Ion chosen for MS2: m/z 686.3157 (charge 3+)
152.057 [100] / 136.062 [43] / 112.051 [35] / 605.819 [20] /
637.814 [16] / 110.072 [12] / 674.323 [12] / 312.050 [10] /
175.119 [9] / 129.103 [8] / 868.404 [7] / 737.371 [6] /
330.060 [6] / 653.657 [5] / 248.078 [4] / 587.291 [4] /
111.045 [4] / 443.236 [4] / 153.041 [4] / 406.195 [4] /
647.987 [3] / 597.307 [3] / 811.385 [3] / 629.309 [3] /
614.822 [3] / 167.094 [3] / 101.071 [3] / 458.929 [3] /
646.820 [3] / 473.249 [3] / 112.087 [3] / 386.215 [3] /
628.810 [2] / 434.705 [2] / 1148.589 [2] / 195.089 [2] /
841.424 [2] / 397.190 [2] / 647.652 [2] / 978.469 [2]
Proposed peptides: {"ASQRPQS[Phospho]PSGIGHSNSPNR": 0.90, "ASQRPQSPS[Phospho]GIGHSNSPNR": 0.10}
Localization is not certain.
Mods: phosphorylation on S7; Elemental formula: C79H130N31O32P; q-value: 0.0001; From protein: non-specific serine/threonine protein kinase (stk-12, Q7S2I4); Location: 1316-1334; Precursor neutral mass: 2055.925 Da; Order not shown by the fragments: A1-R4, P5-I11, P17-N18
Fragment assignments (first sequence):
152.057 [100] = unassigned / 136.062 [43] = unassigned / 112.051 [35] = unassigned / 605.819 [20] = unassigned /
637.814 [16] = unassigned / 110.072 [12] = immonium H / 674.323 [12] = y(6) / 312.050 [10] = unassigned /
175.119 [9] = y(1) / 129.103 [8] = unassigned / 868.404 [7] = y(8) / 737.371 [6] = b(7)-H3PO4 /
330.060 [6] = unassigned / 653.657 [5] = parent-H3PO4(3+) / 248.078 [4] = unassigned / 587.291 [4] = y(5) /
111.045 [4] = unassigned / 443.236 [4] = b(4) / 153.041 [4] = unassigned / 406.195 [4] = y(7)(2+) /
647.987 [3] = unassigned / 597.307 [3] = unassigned / 811.385 [3] = y(7) / 629.309 [3] = unassigned /
614.822 [3] = unassigned / 167.094 [3] = unassigned / 101.071 [3] = immonium Q / 458.929 [3] = unassigned /
646.820 [3] = unassigned / 473.249 [3] = y(4) / 112.087 [3] = immonium R-NH3 / 386.215 [3] = y(3) /
628.810 [2] = unassigned / 434.705 [2] = y(8)(2+) / 1148.589 [2] = b(12)-H3PO4 / 195.089 [2] = unassigned /
841.424 [2] = unassigned / 397.190 [2] = y(7)-H2O(2+) / 647.652 [2] = unassigned / 978.469 [2] = b(10)-H3PO4

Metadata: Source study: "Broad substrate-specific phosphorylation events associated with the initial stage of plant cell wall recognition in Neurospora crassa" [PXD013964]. The sample was prepared from Neurospora crassa. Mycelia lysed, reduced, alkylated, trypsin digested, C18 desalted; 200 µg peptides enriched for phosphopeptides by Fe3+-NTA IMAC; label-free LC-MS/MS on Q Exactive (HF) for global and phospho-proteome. Conditions of this sample: strain: FGSC 2489; genotype: wild type; medium: Vogel's salts, pre-grown on 2% sucrose; treatment: D-xylose; dose: 2 mM; time: 2 minute; extract: IMAC phosphopeptide enrichment. Proteolytic enzyme: trypsin.